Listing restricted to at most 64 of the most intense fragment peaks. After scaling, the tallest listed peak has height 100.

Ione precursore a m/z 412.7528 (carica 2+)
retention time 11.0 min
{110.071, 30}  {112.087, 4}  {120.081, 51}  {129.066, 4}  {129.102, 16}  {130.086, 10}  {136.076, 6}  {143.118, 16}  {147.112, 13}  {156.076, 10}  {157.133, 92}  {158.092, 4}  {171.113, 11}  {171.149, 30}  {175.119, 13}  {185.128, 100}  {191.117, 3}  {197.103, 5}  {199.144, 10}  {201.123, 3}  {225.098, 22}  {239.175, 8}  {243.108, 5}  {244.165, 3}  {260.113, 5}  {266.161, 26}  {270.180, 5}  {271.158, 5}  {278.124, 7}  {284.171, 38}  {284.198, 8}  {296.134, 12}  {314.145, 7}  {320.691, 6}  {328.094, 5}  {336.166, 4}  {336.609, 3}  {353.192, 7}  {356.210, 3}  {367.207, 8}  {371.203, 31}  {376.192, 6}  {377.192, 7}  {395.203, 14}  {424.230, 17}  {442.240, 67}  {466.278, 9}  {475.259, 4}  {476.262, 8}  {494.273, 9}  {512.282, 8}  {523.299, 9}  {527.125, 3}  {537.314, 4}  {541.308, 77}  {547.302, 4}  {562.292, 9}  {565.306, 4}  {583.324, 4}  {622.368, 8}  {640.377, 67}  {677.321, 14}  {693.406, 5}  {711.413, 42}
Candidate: LAVVASHK (prob. 0.99)
Intensity explained: 77%; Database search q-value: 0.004; Observed mass: 823.491 Da
Marked peaks:
147.112: y1
284.171: y2
371.203: y3
442.240: y4
541.308: y5
271.158: y5^2+
640.377: y6
320.691: y6^2+
711.413: y7
356.210: y7^2+
185.128: b2
284.198: b3
129.102: y1-18
130.086: y1-17
266.161: y2-18
353.192: y3-18
424.230: y4-18
523.299: y5-18
622.368: y6-18
693.406: y7-18
157.133: a2
143.118: int AV-28
171.113: int AV
171.149: int VV-28
197.103: int SH-28
199.144: int VV
225.098: int SH
270.180: int AVV
278.124: int ASH-18
296.134: int ASH
395.203: int VASH
110.071: immonium H

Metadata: Digestion of the proteins employed trypsin. Acquisition: HCD on Q Exactive.